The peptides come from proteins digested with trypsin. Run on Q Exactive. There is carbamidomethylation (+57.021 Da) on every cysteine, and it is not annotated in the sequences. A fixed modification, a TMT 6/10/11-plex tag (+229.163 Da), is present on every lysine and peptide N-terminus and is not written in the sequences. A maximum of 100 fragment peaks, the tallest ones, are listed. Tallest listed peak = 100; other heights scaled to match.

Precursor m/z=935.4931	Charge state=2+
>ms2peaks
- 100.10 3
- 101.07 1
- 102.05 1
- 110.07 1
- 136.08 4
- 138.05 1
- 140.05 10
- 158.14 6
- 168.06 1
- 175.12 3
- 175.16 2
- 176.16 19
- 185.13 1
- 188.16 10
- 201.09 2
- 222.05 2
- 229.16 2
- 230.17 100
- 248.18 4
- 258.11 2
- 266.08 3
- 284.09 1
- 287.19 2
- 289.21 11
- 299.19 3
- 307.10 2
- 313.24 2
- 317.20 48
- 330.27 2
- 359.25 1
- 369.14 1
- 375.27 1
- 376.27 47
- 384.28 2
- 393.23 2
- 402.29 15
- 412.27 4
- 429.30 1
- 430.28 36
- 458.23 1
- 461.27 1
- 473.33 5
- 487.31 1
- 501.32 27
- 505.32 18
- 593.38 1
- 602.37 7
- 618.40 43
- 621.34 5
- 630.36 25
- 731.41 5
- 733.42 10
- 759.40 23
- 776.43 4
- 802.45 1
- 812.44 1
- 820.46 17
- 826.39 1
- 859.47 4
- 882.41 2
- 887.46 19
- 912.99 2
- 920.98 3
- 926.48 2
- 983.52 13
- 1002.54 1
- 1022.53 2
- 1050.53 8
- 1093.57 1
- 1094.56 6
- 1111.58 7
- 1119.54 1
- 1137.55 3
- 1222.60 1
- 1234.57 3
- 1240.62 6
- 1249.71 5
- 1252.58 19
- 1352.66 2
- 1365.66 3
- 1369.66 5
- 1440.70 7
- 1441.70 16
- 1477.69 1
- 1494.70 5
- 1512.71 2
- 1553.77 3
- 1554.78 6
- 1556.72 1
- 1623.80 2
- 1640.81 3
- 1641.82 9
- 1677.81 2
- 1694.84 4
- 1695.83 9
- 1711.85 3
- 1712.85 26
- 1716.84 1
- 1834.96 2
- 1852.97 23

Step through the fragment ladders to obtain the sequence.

Neutral precursor mass: 1868.972 Da, from m/z 935.4931 at charge 2+.

Start at 19.018 (water plus a proton) and follow the y series from the C-terminus:
y1 376.27: +357.25 = K(+229.16)
y2 505.32: +129.05 = E
y3 618.40: +113.08 = L/I
y4 733.42: +115.02 = D
y5 820.46: +87.04 = S
y6 983.52: +163.06 = Y
y7 1111.58: +128.06 = Q
y8 1240.62: +129.04 = E
y9 1369.66: +129.04 = E
y10 1440.70: +71.04 = A
y11 1553.77: +113.07 = L/I
From the end of the y ladder to the whole peptide (MH+): 316.21 = S with the terminal +229.16

Series: b; read from: N-terminus; start: a proton (1.007):
b1 317.20: +316.19 = S with the terminal +229.16
b2 430.28: +113.08 = L/I
b3 501.32: +71.04 = A
b4 630.36: +129.04 = E
b5 759.40: +129.04 = E
b6 887.46: +128.06 = Q
b7 1050.53: +163.07 = Y
b8 1137.55: +87.02 = S
b9 1252.58: +115.03 = D
b10 1365.66: +113.08 = L/I
b11 1494.70: +129.04 = E
The gap from the last b ion to the whole peptide (MH+, less water) is 357.27, which corresponds to K(+229.16)

Calculated mass 1868.977 Da; matched peptide SIAEEQYSDLEK. These steps cannot tell L from I.

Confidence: 0.99
Ions assigned:
376.27	y1 +K
505.32	y2 +E
618.40	y3 +L
733.42	y4 +D
820.46	y5 +S
983.52	y6 +Y
1111.58	y7 +Q
1240.62	y8 +E
1369.66	y9 +E
1440.70	y10 +A
1553.77	y11 +I
317.20	b1 +S
430.28	b2 +I
501.32	b3 +A
630.36	b4 +E
759.40	b5 +E
887.46	b6 +Q
1050.53	b7 +Y
1137.55	b8 +S
1252.58	b9 +D
1365.66	b10 +L
1494.70	b11 +E
359.25	y1-NH3
487.31	y2-H2O
802.45	y5-H2O
1093.57	y7-H2O
1094.56	y7-NH3
1222.60	y8-H2O
412.27	b2-H2O
1119.54	b8-H2O
1234.57	b9-H2O
1477.69	b11-NH3
289.21	a1
402.29	a2
473.33	a3
602.37	a4
731.41	a5
859.47	a6
1022.53	a7
926.48	p-H2O(2+)
185.13	int IA
201.09	int AE
258.11	int EQ
101.07	immonium Q
102.05	immonium E
136.08	immonium Y
230.17	intact tag